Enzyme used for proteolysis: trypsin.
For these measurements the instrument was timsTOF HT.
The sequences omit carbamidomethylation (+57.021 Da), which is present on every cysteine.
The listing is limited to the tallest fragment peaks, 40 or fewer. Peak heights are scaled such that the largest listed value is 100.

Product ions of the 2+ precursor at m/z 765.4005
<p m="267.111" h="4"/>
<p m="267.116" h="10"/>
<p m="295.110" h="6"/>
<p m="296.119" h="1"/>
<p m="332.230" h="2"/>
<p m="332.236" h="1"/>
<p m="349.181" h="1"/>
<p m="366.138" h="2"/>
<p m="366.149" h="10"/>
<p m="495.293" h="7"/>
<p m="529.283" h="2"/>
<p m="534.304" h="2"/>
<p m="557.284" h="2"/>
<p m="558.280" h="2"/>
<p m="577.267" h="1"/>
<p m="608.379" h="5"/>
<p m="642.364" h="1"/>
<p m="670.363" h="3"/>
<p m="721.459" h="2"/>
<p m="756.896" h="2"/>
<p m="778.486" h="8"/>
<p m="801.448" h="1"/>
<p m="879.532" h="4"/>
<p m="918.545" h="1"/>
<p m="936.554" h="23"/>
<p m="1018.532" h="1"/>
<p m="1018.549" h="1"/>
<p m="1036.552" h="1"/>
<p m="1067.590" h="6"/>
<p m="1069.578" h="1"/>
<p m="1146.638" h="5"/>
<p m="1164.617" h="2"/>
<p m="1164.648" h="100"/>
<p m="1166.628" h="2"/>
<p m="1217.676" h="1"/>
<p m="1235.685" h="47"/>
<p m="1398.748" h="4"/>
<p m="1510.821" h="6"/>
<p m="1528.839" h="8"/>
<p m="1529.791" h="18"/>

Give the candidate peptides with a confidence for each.
MYAPMGTGILYGKK
Match probability: 99%
Next best: none found

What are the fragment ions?
1164.65 is y11, 1235.69 is y12, 936.55 is y9, 1529.79 is prec, 366.15 is b3, 267.12 is a2, 778.49 is y7, 495.29 is y4, 1067.59 is y10, 295.11 is b2, 608.38 is y5, 1146.64 is y11-H2O, 879.53 is y8, 1398.75 is y13, 534.30 is y10 2+, 721.46 is y6, 332.23 is y3, 1217.68 is y12-H2O, 918.55 is y9-H2O

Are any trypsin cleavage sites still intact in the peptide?
The enzyme failed to cut after K13, giving a count of 1.

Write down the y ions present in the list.
y3, y4, y5, y6, y7, y8, y9, y10, y11, y12 and y13.